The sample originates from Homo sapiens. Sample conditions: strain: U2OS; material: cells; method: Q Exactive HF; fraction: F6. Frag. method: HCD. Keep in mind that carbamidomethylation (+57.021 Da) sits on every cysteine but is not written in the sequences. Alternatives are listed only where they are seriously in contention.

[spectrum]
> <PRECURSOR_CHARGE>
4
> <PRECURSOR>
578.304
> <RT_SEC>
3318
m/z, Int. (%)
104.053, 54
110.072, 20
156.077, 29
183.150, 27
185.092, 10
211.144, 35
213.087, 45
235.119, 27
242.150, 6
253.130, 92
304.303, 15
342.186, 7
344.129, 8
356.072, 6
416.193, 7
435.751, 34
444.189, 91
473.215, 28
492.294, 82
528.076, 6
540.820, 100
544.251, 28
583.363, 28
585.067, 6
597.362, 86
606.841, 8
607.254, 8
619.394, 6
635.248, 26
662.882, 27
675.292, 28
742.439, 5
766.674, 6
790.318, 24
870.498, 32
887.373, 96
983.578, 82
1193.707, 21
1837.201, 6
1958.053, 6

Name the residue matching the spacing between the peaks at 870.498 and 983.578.
The residue matching the gap of 113.080 is leucine or isoleucine (L/I), residue mass 113.084.

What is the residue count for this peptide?
21 residues in total.

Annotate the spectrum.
{"M immonium": 104.053, "H immonium": 110.072, "y1": 156.077, "int(LP-CO)": 183.150, "int(PD-CO)": 185.092, "int(LP)": 211.144, "int(PD)": 213.087, "y2-H2O": 235.119, "int(LQ)": 242.150, "y2": 253.130, "int(PLM)": 342.186, "int(PDM)": 344.129, "y3": 416.193, "b8(2+)": 435.751, "y8(2+)": 444.189, "y4": 473.215, "b9(2+)": 492.294, "b10(2+)": 540.820, "y5": 544.251, "b11(2+)": 597.362, "int(PDMAGY)": 635.248, "b12(2+)": 662.882, "y6": 675.292, "b6": 742.439, "y7": 790.318, "b8": 870.498, "y8": 887.373, "b9": 983.578, "b11": 1193.707}

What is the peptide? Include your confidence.
1. LHHLQLGALPLMVPDMAGYPH | firm